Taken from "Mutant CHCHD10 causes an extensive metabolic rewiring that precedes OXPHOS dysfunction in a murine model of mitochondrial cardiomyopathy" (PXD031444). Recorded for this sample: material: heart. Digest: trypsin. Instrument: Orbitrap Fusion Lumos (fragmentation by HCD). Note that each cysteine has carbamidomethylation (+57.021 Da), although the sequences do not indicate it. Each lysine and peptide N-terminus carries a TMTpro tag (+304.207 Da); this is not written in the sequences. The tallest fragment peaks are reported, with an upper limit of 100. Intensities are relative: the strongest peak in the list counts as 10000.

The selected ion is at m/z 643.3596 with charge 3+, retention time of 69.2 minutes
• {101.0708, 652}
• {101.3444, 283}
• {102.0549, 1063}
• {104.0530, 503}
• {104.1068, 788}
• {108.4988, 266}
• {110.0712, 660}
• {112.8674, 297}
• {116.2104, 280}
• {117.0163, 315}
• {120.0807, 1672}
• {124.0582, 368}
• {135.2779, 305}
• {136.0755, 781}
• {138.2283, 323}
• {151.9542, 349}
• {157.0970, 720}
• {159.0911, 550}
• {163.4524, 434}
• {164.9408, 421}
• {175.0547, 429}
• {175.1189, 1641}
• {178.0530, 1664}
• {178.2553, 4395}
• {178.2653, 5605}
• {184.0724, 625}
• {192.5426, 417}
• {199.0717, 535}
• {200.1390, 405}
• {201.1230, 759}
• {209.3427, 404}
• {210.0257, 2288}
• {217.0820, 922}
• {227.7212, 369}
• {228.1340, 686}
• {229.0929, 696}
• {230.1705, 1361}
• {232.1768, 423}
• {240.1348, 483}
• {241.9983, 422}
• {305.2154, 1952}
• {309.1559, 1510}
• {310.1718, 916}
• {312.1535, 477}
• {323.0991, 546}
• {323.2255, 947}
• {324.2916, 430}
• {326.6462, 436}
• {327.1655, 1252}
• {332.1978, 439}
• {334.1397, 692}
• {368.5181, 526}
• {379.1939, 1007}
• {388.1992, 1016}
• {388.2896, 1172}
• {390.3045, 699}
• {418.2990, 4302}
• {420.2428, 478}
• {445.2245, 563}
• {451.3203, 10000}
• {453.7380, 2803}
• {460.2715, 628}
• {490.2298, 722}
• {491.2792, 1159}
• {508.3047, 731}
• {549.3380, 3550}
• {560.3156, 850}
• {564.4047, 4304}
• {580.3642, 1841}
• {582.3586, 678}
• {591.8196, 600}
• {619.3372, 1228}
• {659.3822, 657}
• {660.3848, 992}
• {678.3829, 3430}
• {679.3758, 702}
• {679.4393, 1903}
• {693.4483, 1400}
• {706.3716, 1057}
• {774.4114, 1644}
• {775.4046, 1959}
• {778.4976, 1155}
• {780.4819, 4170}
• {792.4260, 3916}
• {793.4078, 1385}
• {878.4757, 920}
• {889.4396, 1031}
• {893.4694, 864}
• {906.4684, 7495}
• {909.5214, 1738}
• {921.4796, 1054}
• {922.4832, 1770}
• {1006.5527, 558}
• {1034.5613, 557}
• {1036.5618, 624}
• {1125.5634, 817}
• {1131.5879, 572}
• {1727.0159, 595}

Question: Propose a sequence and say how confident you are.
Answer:
1. IMENNLESELK - secure

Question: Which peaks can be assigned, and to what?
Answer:
102.0549: E immonium
104.0530: M immonium
199.0717: ES-H2O internal
200.1390: NL-CO internal
217.0820: ES internal
228.1340: NL internal
229.0929: NN internal
305.2154: tag ion
390.3045: a1
418.2990: b1
451.3203: y1
549.3380: b2
560.3156: y7-NH3 2+
564.4047: y2
678.3829: b3
693.4483: y3
774.4114: b4-H2O
775.4046: b4-NH3
780.4819: y4
792.4260: b4
878.4757: a5
889.4396: b5-NH3
906.4684: b5
909.5214: y5

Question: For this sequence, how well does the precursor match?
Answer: Calc. m/z 643.3600, error -0.6 ppm.

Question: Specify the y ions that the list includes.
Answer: y1, y2, y3, y4 and y5.

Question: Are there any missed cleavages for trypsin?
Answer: None were missed.

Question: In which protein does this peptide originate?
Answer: Dedicator of cytokinesis protein 7 (Dock7, Q8R1A4), residues 761 to 771.